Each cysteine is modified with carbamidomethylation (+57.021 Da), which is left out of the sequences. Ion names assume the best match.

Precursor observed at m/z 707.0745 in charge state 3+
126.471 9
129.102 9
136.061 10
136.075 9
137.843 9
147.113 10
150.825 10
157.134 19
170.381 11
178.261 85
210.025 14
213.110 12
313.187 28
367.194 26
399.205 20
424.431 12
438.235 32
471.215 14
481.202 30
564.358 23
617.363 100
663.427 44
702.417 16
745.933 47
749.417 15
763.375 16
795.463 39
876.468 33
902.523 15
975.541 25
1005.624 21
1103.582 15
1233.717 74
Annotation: y1 +K 147.113 | y9 1005.624 | y11 +PM 1233.717 | y11^2 617.363 | y13^2 +GI 702.417 | y14^2 +S 745.933 | y15^2 +V 795.463 | y17^2 +TL 902.523 | y1-H2O 129.102 | b4-H2O 399.205 | a2 157.134
Likeliest peptide: AIMTLVSGIPMGPPRLPLQK
Estimated probability: 90%
PTMs: none
Calculated mass: 2118.2057 Da
Error: -1.9 ppm
Protein match: N-acetylneuraminate lyase (Npl, Q9DCJ9)
Location: 268-287
Species: Mus musculus
Neutral mass: 2118.202 Da

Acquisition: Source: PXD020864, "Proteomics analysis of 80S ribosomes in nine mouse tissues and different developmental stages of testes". Species of origin: Mus musculus. The study profiles the protein composition of 80S monosomes purified from nine adult mouse tissues to look for tissue-specific ribosome heterogeneity. It also profiles testes at 1, 2, 3 and 4 weeks after birth to follow ribosome composition during testis development. The sample: material: kidney; time: adult; extract: 80S ribosome (monosome) proteins. The enzyme used for digestion was trypsin. Spectra were acquired by HCD fragmentation; the instrument was Orbitrap Fusion Lumos.